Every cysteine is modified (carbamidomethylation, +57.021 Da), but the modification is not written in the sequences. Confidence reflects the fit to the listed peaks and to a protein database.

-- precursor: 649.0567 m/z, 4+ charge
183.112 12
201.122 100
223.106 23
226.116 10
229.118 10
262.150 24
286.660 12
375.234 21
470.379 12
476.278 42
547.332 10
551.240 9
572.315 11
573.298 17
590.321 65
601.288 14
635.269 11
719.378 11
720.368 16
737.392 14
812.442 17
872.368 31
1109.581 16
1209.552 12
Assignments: a2 = 201.122 | y5 = 590.321 | y4 = 476.278 | b15²⁺ = 872.368 | y2 = 262.150 | y3 = 375.234 | y5-NH3 = 573.298 | y6-NH3 = 720.368 | y6 = 737.392 | y5-H2O²⁺ = 286.660 | y10 = 1209.552 | y5-H2O = 572.315 | y6-H2O = 719.378 | b2 = 229.118
Sequence: DLSNKSEM(ox)STFKDEDIFNTISR
Match probability: 90%
Other possibilities: none found
Mods: oxidation on M8 | Calculated mass: 2592.2014 Da | Precursor error: -1.4 ppm | Backbone bonds with an ion: 8 of 21 | Protein match: Putative dihem cytochrome c (NITMOv2_0741, A0A0K2G990) | Location: 68-89 | Measured neutral mass: 2592.198 Da

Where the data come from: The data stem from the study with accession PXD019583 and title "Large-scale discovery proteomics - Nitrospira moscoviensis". organism=Nitrospira moscoviensis. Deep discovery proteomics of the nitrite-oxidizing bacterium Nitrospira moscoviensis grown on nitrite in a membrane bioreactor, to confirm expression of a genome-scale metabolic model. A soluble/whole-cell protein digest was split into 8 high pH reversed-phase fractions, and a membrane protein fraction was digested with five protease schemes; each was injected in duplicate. The sample: run type: fraction series; strain: M-1; genome: NZ_CP011801.1; material: cells; medium: NOB mineral salts medium with nitrite; setting: membrane bioreactor, steady state; extract: soluble protein fraction, high pH reversed-phase fractionated; fraction: high pH fraction 5. Peptides were produced with trypsin as the protease. These spectra were measured on Q Exactive.